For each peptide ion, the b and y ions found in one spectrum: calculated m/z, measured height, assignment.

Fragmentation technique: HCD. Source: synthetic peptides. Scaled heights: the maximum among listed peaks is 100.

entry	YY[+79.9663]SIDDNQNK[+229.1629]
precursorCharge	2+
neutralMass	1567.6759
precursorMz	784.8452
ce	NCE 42
"m/z","I","label"
"1162.590","9","y8+"
"1075.558","5","y7+"
"962.474","25","y6+"
"847.447","15","y5+"
"732.420","28","y4+"
"618.377","20","y3+"
"494.132","46","b3+"
"490.319","54","y2+"
"407.100","100","b2+"
"376.276","73","y1+"
END

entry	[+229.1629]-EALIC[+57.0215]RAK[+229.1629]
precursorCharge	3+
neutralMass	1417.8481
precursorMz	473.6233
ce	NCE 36
"m/z","I","label"
"1060.650","2","y7+"
"876.529","3","y5+"
"816.449","7","b5+"
"763.445","3","y4+"
"656.418","41","b4+"
"543.334","100","b3+"
"530.829","39","y7++"
"522.297","8","b7++"
"495.310","5","y6++"
"486.779","20","b6++"
"447.313","59","y2+"
"438.768","3","y5++"
"430.250","47","b2+"
"382.226","5","y4++"
"376.276","78","y1+"
"359.213","15","b1+"
"302.211","7","y3++"
END

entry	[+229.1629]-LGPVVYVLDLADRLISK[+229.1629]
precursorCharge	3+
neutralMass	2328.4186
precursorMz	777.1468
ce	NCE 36
"m/z","I","label"
"1833.105","2","y14+"
"1734.036","1","y13+"
"1634.968","5","y12+"
"1484.856","10","b12+"
"1471.905","3","y11+"
"1372.836","6","y10+"
"1369.829","2","b11+"
"1298.792","3","b10+"
"1259.752","5","y9+"
"1185.708","36","b9+"
"1144.725","6","y8+"
"1070.681","6","b8+"
"1031.641","3","y7+"
"994.093","53","y16++"
"977.582","3","b16++"
"965.582","20","y15++"
"960.604","2","y6+"
"957.597","12","b7+"
"934.066","4","b15++"
"917.056","3","y14++"
"877.524","3","b14++"
"867.522","8","y13++"
"858.529","18","b6+"
"845.577","7","y5+"
"820.982","7","b13++"
"817.988","11","y12++"
"736.456","4","y11++"
"695.465","25","b5+"
"689.476","14","y4+"
"686.922","3","y10++"
"630.380","4","y9++"
"596.397","11","b4+"
"576.392","14","y3+"
"572.866","100","y8++"
"480.806","1","y6++"
"463.308","20","y2+"
"423.292","51","y5++"
"400.276","18","b2+"
"376.276","15","y1+"
"343.254","28","b1+"
END

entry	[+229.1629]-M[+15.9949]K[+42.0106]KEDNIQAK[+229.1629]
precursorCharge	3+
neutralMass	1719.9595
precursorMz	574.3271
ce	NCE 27
"m/z","I","label"
"1146.603","3","b7+"
"1046.568","3","y7+"
"1033.519","3","b6+"
"919.476","3","b5+"
"917.525","4","y6+"
"802.498","9","y5+"
"688.456","18","y4+"
"675.406","3","b3+"
"673.353","7","b9++"
"637.834","16","b8++"
"575.371","100","y3+"
"573.805","72","b7++"
"547.311","10","b2+"
"523.788","5","y7++"
"517.263","53","b6++"
"460.241","21","b5++"
"459.266","2","y6++"
"447.313","85","y2+"
"402.728","13","b4++"
"376.276","35","y1+"
"344.731","8","y4++"
"338.207","9","b3++"
"288.189","7","y3++"
END

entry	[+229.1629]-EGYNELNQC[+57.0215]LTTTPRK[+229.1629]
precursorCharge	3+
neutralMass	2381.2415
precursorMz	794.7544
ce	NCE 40
"m/z","I","label"
"1560.873","5","y11+"
"1447.789","13","y10+"
"1337.599","6","b9+"
"1333.746","12","y9+"
"1205.687","24","y8+"
"1177.569","14","b8+"
"1049.510","33","b7+"
"1045.657","19","y7+"
"1012.525","7","y15++"
"1003.994","3","b15++"
"984.015","2","y14++"
"935.467","43","b6+"
"932.573","28","y6+"
"902.483","5","y13++"
"845.461","2","y12++"
"831.525","14","y5+"
"822.383","100","b5+"
"780.940","8","y11++"
"724.398","7","y10++"
"693.341","56","b4+"
"667.377","7","y9++"
"629.430","17","y3+"
"603.347","6","y8++"
"579.298","32","b3+"
"532.377","2","y2+"
"523.332","5","y7++"
"466.790","4","y6++"
"416.234","25","b2+"
"376.276","43","y1+"
"365.742","2","y4++"
"359.213","42","b1+"
"315.218","9","y3++"
END

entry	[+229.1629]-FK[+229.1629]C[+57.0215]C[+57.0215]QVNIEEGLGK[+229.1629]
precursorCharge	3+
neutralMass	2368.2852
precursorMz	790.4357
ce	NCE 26
"m/z","I","label"
"1508.812","2","b8+"
"1395.728","3","b7+"
"1281.685","6","b6+"
"1187.683","7","y9+"
"1182.616","5","b5+"
"1088.615","31","y8+"
"1054.558","1","b4+"
"997.516","13","b13++"
"997.034","7","y13++"
"974.572","19","y7+"
"969.005","31","b12++"
"912.463","38","b11++"
"883.952","68","b10++"
"861.488","61","y6+"
"819.431","83","b9++"
"754.910","88","b8++"
"734.497","2","b2+"
"732.445","44","y5+"
"698.367","100","b7++"
"641.346","62","b6++"
"603.403","55","y4+"
"591.812","38","b5++"
"546.381","15","y3+"
"527.783","6","b4++"
"447.767","3","b3++"
"433.297","46","y2+"
"377.239","3","b1+"
"376.276","11","y1+"
"367.752","3","b2++"
END

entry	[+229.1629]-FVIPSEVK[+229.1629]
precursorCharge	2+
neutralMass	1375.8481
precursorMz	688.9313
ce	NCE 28
"m/z","I","label"
"901.556","8","y6+"
"788.472","55","y5+"
"691.419","3","y4+"
"604.387","3","y3+"
"589.391","100","b3+"
"476.307","77","b2+"
"475.344","19","y2+"
"451.281","2","y6++"
"394.739","4","y5++"
"377.239","53","b1+"
"376.276","31","y1+"
END

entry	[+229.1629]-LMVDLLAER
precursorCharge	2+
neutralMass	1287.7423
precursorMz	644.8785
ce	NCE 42
"m/z","I","label"
"985.595","5","b7+"
"946.503","18","y8+"
"914.558","15","b6+"
"815.462","9","y7+"
"801.474","46","b5+"
"716.394","7","y6+"
"688.390","100","b4+"
"601.367","82","y5+"
"573.363","13","b3+"
"488.283","7","y4+"
"474.295","31","b2+"
"375.199","9","y3+"
"343.254","38","b1+"
"304.162","6","y2+"
"175.119","81","y1+"
END

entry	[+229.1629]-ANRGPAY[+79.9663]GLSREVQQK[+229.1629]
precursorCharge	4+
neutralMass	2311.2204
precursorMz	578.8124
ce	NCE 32
"m/z","I","label"
"871.445","30","y13++"
"860.504","14","y5+"
"842.935","51","y12++"
"794.408","23","y11++"
"758.890","36","y10++"
"731.461","19","y4+"
"671.347","14","y15+++"
"648.819","13","b10++"
"646.325","24","b15+++"
"637.375","67","y9++"
"632.393","50","y3+"
"608.864","16","y8++"
"605.303","31","b9++"
"603.638","13","b14+++"
"581.299","13","y13+++"
"562.292","60","y12+++"
"560.952","17","b13+++"
"548.761","20","b8++"
"527.929","14","b12+++"
"504.334","49","y2+"
"484.915","15","b11+++"
"398.735","19","b6++"
"376.276","70","y1+"
"314.690","100","b4++"
"286.179","88","b3++"
END